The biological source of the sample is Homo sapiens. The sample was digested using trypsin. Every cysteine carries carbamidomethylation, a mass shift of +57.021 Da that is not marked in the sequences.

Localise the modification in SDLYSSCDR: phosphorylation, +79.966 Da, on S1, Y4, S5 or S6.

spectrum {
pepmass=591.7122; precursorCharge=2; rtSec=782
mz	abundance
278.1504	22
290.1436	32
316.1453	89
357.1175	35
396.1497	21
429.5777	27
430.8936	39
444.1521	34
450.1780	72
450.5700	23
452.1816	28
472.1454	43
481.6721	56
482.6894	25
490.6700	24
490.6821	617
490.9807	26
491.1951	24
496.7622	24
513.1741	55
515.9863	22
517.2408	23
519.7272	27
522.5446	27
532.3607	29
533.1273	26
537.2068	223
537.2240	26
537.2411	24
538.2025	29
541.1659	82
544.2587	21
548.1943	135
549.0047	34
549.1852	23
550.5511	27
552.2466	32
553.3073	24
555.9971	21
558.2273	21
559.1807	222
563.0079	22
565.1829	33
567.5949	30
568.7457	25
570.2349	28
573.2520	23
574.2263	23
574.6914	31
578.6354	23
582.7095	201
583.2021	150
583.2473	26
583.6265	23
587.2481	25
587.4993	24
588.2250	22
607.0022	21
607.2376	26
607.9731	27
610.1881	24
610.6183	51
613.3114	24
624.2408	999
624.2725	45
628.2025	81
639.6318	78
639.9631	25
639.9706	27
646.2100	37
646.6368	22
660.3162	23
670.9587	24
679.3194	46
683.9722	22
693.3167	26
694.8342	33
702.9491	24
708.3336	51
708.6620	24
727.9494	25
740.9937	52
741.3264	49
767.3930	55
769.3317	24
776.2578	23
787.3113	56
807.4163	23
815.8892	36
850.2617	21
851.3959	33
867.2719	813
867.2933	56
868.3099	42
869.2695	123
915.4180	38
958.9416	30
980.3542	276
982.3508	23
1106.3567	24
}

The modification resides on Y4; written in full, SDLY[Phospho]SSCDR. ion(s): b(4) at 559.1807 and y(5) at 624.2408 | fits: Y4 | does not fit: S5. y(4) at 537.2068, b(4) at 559.1807 and y(5) at 624.2408 can be matched with the modification on Y4, but not with it on S6. Ion evidence (y(7)²⁺ at 490.6821, y(6) at 867.2719 and y(7) at 980.3542) fits Y4, not S1.

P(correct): 99%
Annotation:
mz,ion
290.1436,y(2)
316.1453,b(3)
444.1521,internal LY[Phospho]S
450.1780,y(3)
472.1454,internal DLY[Phospho]
481.6721,y(7)-H2O²⁺
490.6821,y(7)²⁺
537.2068,y(4)
541.1659,b(4)-H2O
548.1943,y(8)²⁺
559.1807,b(4)
582.7095,prec-H2O²⁺
583.2021,prec-NH3²⁺
624.2408,y(5)
628.2025,b(5)-H2O
646.2100,b(5)
867.2719,y(6)
980.3542,y(7)